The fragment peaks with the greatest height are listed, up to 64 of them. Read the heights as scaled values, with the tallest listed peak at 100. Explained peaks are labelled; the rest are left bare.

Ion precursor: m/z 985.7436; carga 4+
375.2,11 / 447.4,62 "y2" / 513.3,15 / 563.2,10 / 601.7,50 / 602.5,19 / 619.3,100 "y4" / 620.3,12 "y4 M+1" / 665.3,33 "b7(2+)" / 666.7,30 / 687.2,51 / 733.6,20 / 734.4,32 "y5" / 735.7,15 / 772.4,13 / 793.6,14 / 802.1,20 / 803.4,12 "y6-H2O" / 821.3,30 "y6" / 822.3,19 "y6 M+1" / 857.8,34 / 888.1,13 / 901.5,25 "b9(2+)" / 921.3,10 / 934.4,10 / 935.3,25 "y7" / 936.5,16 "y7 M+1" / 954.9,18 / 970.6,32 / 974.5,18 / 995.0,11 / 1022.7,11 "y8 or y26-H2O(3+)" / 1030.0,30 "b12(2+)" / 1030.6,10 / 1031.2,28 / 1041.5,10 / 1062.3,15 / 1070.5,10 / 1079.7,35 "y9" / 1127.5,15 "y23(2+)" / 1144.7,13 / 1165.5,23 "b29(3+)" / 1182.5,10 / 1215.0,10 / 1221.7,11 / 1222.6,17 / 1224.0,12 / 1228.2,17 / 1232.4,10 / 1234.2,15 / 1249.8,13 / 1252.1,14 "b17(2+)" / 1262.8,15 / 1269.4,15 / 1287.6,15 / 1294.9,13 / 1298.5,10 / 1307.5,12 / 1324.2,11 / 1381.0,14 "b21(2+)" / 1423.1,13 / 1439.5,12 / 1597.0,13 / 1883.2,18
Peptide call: [+229.1629]-QQQQDK[+229.1629]DK[+229.1629]DAADGGNNTSGGGTGSNSN[+0.9840]GDAK[+229.1629] (0.65) or [+229.1629]-QQQQDK[+229.1629]DK[+229.1629]DAADGGN[+0.9840]NTSGGGTGSNSNGDAK[+229.1629] (0.15)
Precursor neutral mass: 3938.945 Da

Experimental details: Source organism: Drosophila melanogaster. The study examines how the calcium-activated phosphatase calcineurin regulates protein phosphorylation and abundance during egg stimulation in Drosophila. Mature oocytes and activated unfertilized eggs from control females and from females with germline calcineurin perturbation (CanB2 knockdown or constitutively active CnA) were compared by TMT10plex-labelled global proteomics and TiO2-enriched phosphoproteomics. Experimental condition: material: mature oocytes and activated unfertilized eggs (mixed in TMT set); extract: global proteome (high-pH reversed-phase fractions combined); mixed conditions: control and calcineurin-perturbed germline, oocyte and activated egg. Protease: trypsin. Data acquired on Orbitrap Fusion. Low-resolution MS/MS; allow 0.5 m/z on fragment masses.